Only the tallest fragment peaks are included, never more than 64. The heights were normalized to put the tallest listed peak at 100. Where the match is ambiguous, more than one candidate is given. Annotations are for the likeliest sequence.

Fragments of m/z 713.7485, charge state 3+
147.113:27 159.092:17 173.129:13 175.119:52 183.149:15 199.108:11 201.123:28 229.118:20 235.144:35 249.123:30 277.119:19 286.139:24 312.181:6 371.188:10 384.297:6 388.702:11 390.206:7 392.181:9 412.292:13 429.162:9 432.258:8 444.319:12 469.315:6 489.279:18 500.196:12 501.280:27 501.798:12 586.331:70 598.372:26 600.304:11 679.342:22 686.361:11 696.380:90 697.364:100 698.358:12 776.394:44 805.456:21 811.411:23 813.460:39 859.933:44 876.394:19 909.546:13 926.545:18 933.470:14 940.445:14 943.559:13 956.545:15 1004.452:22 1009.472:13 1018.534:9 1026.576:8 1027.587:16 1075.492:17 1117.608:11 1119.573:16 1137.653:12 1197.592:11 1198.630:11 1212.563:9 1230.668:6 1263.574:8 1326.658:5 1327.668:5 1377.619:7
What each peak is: 147.11 y1+, 384.30 a4+, 412.29 b4+, 444.32 y4+, 469.32 b5+, 501.80 y9++, 909.55 b9+, 1117.61 y10+, 1137.65 b11+
Suggested sequence: KGLIGPLTELDTKDVDALLK (prob. 0.90)
Mods: none | Molecular formula: C96H167N23O31 | Monoisotopic mass: 2138.2198 Da | Mass error: +1.8 ppm | Backbone bonds with an ion: 7 of 19 | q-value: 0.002 | Organism: Mus musculus | Measured neutral mass: 2138.224 Da | Stretches of unproven order: K1-I4, P6-E9, T12-D16, A17-L19

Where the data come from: The origin of the sample is Mus musculus. Conditions of this sample: material: nuclear extract; extract: GFP-trap immunoprecipitate. The sample was digested using trypsin. These are HCD spectra acquired on Q Exactive HF-X.